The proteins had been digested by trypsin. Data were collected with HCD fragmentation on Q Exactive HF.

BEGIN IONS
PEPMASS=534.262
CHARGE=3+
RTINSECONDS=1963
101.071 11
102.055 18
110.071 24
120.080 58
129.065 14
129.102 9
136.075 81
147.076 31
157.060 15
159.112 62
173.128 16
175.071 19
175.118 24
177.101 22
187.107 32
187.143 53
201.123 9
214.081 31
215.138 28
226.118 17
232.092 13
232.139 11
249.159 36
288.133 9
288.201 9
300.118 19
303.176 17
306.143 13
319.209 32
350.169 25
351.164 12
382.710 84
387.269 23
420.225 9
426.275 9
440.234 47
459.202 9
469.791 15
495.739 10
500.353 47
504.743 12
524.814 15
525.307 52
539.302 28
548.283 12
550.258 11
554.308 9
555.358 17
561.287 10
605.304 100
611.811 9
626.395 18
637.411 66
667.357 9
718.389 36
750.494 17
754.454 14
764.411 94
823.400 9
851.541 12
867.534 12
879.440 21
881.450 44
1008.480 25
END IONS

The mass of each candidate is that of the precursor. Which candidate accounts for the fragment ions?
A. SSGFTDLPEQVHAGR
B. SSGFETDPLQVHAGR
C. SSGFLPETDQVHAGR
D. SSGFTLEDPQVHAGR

It's D: SSGFTLEDPQVHAGR.

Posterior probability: 0.99
Peak assignments: 101.071 is immonium Q, 102.055 is immonium E, 110.071 is immonium H, 120.080 is immonium F, 147.076 is a2, 157.060 is b2-H2O, 175.071 is b2, 175.118 is y1, 214.081 is b3-H2O, 232.092 is b3, 232.139 is y2, 288.133 is internal GFT-H2O, 303.176 is y3, 306.143 is internal GFT, 382.710 is y7^2, 440.234 is y4, 495.739 is y9-H2O^2, 504.743 is y9^2, 539.302 is y5, 561.287 is y10^2, 611.811 is y11^2, 667.357 is y6, 764.411 is y7, 879.440 is y8, 1008.480 is y9